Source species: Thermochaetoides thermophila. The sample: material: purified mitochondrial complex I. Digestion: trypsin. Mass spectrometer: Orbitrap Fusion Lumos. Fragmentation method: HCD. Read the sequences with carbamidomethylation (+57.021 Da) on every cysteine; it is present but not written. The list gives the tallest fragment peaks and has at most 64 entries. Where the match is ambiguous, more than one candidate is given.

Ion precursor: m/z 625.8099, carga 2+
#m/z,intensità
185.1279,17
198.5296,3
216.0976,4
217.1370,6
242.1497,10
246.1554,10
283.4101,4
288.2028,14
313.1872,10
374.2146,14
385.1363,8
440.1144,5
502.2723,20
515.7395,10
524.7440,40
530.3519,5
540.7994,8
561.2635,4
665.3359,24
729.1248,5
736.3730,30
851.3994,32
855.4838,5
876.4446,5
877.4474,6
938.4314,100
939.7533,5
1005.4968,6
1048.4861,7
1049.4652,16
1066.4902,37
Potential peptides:
1) ALQSDAYQQAR (near certain, 99%)
Modified residues: none
Calculated monoisotopic mass: 1249.6051 Da
Backbone bonds with an ion: 8 of 10
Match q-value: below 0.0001
Taxon: Chaetomium thermophilum
Observed mass: 1249.605 Da
Ion assignments: 185.1279 is b2, 216.0976 is internal QS, 242.1497 is internal LQ, 246.1554 is y2, 313.1872 is b3, 374.2146 is y3, 502.2723 is y4, 524.7440 is y9-H2O^2, 665.3359 is y5, 736.3730 is y6, 851.3994 is y7, 938.4314 is y8, 1048.4861 is y9-H2O, 1049.4652 is y9-NH3, 1066.4902 is y9